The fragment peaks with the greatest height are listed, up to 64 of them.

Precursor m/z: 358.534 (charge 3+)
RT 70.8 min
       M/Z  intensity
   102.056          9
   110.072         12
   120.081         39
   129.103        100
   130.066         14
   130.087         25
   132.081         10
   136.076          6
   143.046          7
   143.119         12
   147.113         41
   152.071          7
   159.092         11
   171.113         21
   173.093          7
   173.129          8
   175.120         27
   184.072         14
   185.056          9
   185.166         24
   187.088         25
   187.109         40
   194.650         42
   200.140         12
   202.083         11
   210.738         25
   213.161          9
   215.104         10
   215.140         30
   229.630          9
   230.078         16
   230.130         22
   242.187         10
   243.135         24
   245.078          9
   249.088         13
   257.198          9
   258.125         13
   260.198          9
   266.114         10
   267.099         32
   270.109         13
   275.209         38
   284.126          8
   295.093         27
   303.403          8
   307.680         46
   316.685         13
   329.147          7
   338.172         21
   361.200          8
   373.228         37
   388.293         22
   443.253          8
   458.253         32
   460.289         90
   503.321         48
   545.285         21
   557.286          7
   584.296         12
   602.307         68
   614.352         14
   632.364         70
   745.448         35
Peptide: NDVLEDIKK
Estimated confidence: almost certain, 99%
Modified residues: none; Chemical formula: C46H80N12O17; Calculated mass: 1072.5764 Da; Share of listed intensity explained: 41%; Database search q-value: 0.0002; Protein match: SD19268p (Dmel\CG8778, A1Z934); Precursor neutral mass: 1072.580 Da; Order not shown by the fragments: N1-D2
Interpreted peaks: 102.056: imm E, 129.103: y1-H2O, 130.087: y1-NH3, 147.113: y1, 194.650: y3²⁺, 202.083: a2, 230.078: b2, 257.198: y2-H2O, 275.209: y2, 307.680: y5-H2O²⁺, 316.685: y5²⁺, 329.147: b3, 373.228: y6²⁺, 388.293: y3, 503.321: y4, 614.352: y5-H2O, 632.364: y5, 745.448: y6

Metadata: Taxonomy: Drosophila melanogaster. Protease used: trypsin. Fragmentation | HCD.